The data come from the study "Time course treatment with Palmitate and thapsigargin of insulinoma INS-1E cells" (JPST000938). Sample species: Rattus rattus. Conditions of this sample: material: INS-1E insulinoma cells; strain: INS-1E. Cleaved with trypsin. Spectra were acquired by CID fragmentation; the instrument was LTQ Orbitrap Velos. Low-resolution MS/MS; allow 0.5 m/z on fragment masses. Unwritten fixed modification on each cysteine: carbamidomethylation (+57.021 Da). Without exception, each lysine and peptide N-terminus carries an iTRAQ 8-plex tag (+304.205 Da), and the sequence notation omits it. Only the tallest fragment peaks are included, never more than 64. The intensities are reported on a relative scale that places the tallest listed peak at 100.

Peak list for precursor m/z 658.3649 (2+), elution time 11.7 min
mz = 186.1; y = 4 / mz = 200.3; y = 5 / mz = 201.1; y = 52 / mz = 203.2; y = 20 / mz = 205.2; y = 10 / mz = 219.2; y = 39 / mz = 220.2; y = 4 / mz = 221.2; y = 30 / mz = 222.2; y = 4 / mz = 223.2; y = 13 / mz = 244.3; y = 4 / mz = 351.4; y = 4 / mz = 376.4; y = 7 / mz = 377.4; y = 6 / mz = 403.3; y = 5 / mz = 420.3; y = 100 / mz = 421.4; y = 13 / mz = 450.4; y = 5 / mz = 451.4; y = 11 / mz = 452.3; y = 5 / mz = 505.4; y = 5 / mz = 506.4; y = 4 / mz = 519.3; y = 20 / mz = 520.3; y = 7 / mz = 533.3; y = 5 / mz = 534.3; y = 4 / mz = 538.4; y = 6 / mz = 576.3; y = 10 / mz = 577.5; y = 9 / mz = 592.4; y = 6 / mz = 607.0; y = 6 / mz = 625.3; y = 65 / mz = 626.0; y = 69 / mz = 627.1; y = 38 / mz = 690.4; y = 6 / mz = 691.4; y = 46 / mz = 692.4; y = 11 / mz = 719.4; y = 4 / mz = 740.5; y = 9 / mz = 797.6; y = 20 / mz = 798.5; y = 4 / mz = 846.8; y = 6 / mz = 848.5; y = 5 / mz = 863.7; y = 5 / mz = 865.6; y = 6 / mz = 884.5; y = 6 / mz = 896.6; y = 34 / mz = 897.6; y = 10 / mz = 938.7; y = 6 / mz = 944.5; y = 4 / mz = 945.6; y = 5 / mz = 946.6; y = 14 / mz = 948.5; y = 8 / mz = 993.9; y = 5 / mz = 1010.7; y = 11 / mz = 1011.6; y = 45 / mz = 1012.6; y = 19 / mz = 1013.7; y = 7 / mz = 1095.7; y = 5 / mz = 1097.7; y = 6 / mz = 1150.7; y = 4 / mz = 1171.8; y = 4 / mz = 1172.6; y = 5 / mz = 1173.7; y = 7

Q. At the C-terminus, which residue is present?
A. Lysine, K.

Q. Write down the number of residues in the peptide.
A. The peptide has 7 residues.

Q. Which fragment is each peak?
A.
- y1 +K, 451.4
- y2 +S, 538.4
- y3 +S, 625.3
- y4 +D, 740.5
- y5 +G, 797.6
- y6 +V, 896.6
- b1 +D, 420.3
- b2 +V, 519.3
- b3 +G, 576.3
- b4 +D, 691.4
- b1 isotope, 421.4
- b4 isotope, 692.4
- y5 isotope, 798.5
- y6 isotope, 897.6

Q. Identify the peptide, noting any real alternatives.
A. DVGDSSK, 0.90